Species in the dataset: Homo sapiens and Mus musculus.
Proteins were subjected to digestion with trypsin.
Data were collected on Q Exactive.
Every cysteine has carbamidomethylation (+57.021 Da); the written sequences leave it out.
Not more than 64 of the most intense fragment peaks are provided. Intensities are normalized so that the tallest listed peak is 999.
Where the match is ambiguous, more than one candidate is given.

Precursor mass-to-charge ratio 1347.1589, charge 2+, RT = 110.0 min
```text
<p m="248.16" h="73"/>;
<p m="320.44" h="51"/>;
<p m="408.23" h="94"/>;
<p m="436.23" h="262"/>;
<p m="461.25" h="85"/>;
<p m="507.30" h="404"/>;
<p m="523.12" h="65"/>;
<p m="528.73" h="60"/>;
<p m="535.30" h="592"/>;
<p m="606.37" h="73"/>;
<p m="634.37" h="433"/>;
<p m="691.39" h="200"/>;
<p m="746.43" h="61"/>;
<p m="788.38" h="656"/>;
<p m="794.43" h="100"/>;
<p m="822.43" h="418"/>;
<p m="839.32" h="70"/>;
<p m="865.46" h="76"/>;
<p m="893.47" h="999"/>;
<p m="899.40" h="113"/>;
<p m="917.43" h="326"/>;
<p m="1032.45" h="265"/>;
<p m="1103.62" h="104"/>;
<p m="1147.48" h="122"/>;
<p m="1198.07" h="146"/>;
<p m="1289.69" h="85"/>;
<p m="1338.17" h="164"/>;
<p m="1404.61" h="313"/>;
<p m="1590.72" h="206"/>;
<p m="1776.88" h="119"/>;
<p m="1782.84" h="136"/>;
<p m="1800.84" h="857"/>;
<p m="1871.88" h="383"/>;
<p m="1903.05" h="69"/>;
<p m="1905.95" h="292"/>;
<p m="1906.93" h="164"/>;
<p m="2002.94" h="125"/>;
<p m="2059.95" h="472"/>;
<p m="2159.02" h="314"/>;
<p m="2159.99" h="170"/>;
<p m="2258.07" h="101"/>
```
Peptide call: LGQHVVGMAPLSVGSLDDEPGGEAETK, 99%
Chemical formula: C114H185N31O42S
Calculated monoisotopic mass: 2692.3014 Da
Precursor error: +0.7 ppm
Measured neutral mass: 2692.303 Da
Stretches of unproven order: L1-Q3, P10-L11, S12-V13, G14-L16, P20-E25, T26-K27
Explained peaks:
```text
<p m="248.16" h="73"/> [y(2)];
<p m="320.44" h="51"/> [?];
<p m="408.23" h="94"/> [a(4)];
<p m="436.23" h="262"/> [b(4)];
<p m="461.25" h="85"/> [?];
<p m="507.30" h="404"/> [a(5)];
<p m="523.12" h="65"/> [?];
<p m="528.73" h="60"/> [?];
<p m="535.30" h="592"/> [b(5)];
<p m="606.37" h="73"/> [a(6)];
<p m="634.37" h="433"/> [b(6)];
<p m="691.39" h="200"/> [b(7)];
<p m="746.43" h="61"/> [?];
<p m="788.38" h="656"/> [y(8)];
<p m="794.43" h="100"/> [?];
<p m="822.43" h="418"/> [b(8)];
<p m="839.32" h="70"/> [?];
<p m="865.46" h="76"/> [?];
<p m="893.47" h="999"/> [b(9)];
<p m="899.40" h="113"/> [y(9)-18];
<p m="917.43" h="326"/> [y(9)];
<p m="1032.45" h="265"/> [y(10)];
<p m="1103.62" h="104"/> [b(11)];
<p m="1147.48" h="122"/> [y(11)];
<p m="1198.07" h="146"/> [y(24)^2];
<p m="1289.69" h="85"/> [b(13)];
<p m="1338.17" h="164"/> [precursor-18^2];
<p m="1404.61" h="313"/> [y(14)];
<p m="1590.72" h="206"/> [y(16)];
<p m="1776.88" h="119"/> [b(18)];
<p m="1782.84" h="136"/> [y(18)-18];
<p m="1800.84" h="857"/> [y(18)];
<p m="1871.88" h="383"/> [y(19)];
<p m="1903.05" h="69"/> [?];
<p m="1905.95" h="292"/> [b(19)];
<p m="1906.93" h="164"/> [?];
<p m="2002.94" h="125"/> [y(20)];
<p m="2059.95" h="472"/> [y(21)];
<p m="2159.02" h="314"/> [y(22)];
<p m="2159.99" h="170"/> [?];
<p m="2258.07" h="101"/> [y(23)]
```